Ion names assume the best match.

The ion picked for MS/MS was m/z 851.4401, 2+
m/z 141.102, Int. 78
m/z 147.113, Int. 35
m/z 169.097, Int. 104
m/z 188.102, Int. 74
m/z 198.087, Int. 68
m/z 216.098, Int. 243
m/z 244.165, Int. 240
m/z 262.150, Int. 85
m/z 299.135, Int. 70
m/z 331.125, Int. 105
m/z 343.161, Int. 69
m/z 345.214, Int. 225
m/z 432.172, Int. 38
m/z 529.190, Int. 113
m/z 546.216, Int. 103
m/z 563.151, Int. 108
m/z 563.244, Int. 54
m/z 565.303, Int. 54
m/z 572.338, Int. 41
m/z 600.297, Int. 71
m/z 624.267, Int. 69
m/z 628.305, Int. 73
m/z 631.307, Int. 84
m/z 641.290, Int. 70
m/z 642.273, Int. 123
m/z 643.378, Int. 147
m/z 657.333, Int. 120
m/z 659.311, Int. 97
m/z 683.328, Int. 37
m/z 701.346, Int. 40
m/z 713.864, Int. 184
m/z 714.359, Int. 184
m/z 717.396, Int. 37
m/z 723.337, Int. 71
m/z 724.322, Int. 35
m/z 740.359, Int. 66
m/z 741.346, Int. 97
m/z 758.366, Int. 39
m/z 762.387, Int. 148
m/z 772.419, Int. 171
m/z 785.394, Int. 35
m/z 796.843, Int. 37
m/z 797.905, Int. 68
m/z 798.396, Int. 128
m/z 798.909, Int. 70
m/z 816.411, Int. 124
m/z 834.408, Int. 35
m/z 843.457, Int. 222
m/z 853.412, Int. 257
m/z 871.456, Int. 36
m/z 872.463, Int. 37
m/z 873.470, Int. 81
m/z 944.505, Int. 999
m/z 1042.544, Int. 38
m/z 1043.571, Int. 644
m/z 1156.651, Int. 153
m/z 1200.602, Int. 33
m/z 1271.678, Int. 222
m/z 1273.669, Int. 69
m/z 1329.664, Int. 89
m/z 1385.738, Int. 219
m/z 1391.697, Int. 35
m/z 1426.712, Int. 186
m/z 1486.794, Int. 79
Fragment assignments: 147.113: y1 +K, 244.165: y2 +P, 345.214: y3 +T, 572.338: y5 +QV, 643.378: y6 +A, 772.419: y7 +E, 843.457: y8 +A, 944.505: y9 +T, 1043.571: y10 +V, 1156.651: y11 +L, 1271.678: y12 +D, 1385.738: y13 +N, 216.098: b2 +NT, 546.216: b5 +TND, 758.366: b7 +LV, 198.087: b2-H2O, 299.135: b3-H2O, 529.190: b5-NH3, 641.290: b6-H2O, 642.273: b6-NH3, 740.359: b7-H2O, 741.346: b7-NH3, 188.102: a2, 331.125: internal TND, 343.161: internal NDL, 432.172: internal TTND
Shortlist:
#1 NTTNDLVTAEAQVTPK - secure
Modifications: none
Molecular formula: C71H120N20O28
Protein: RecQ-mediated genome instability protein 1 (RMI1, Q9H9A7)
Measured neutral mass: 1700.866 Da

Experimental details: The sample was obtained from Homo sapiens. Sample details: strain: NB4; material: cells; medium: RPMI-1640; method: label-free nanoLC-MS/MS, Q Exactive, Top10 HCD. Peptides were generated by digestion with trypsin. MS/MS fragmentation: HCD.